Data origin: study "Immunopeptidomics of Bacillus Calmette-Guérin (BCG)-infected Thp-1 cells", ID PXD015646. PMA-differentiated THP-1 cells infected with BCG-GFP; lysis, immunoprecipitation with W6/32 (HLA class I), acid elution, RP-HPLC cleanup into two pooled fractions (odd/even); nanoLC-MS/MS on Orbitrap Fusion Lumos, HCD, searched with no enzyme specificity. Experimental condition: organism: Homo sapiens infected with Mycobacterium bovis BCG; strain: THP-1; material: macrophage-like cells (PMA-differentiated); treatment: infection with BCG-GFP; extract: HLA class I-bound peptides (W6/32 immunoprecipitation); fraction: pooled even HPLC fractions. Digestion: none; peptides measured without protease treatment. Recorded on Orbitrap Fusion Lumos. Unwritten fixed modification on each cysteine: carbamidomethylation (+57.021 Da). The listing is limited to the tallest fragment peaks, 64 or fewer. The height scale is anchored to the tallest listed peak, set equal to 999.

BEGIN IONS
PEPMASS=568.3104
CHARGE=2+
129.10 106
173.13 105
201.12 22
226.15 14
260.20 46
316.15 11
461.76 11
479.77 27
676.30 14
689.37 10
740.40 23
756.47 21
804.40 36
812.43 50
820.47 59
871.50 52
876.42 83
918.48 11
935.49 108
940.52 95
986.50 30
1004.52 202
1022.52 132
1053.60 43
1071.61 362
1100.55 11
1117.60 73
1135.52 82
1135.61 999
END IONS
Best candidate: SIDERM[+15.9949]KKL - 98%
Modified residues: oxidation on M6
Molecular formula: C47H86N14O16S
Share of listed intensity explained: 66%
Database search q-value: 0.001
Neutral mass: 1134.606 Da
Annotated peaks: a(2) = 173.13; b(2) = 201.12; y(2) = 260.20; b(3) = 316.15; y(6)-64 = 756.47; b(7)-64 = 812.43; y(6) = 820.47; y(7)-64 = 871.50; b(7) = 876.42; y(7) = 935.49; b(8)-64 = 940.52; b(8)-18 = 986.50; b(8) = 1004.52; precursor = 1135.61